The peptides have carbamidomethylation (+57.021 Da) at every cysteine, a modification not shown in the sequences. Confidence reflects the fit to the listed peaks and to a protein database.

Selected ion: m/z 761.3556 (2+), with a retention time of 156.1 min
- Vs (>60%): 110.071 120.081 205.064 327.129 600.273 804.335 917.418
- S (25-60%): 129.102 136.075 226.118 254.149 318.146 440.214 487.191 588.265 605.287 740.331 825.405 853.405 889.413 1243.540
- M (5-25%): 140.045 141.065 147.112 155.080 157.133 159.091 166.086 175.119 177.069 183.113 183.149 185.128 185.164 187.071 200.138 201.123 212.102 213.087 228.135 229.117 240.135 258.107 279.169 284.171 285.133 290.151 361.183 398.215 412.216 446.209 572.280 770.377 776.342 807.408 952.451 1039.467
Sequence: M[+15.9949]GLSDFHIPDNLF, almost certain, 99%
Elemental formula: C69H100N16O21S
Calculated monoisotopic mass: 1520.6970 Da
Precursor error: -0.2 ppm
Observed mass: 1520.697 Da
Peptide ends: one end was not made by the enzyme
Residues whose order the peaks leave open: M1-G2, S4-H7, P9-N11
Ion assignments:
mz,ion
120.081,immonium F
917.418,b8
110.071,immonium H
327.129,internal-PDN
205.064,b2
804.335,b7
487.191,internal-SDFH
318.146,b3
254.149,b3-CH4SO
440.214,internal-IPDN
740.331,b7-CH4SO
1243.540,b11
588.265,y5-NH3
605.287,y5
166.086,y1
279.169,y2
141.065,b2-CH4SO
290.151,a3
776.342,a7
177.069,a2

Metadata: The digesting enzyme was trypsin. Instrument | Q Exactive Plus.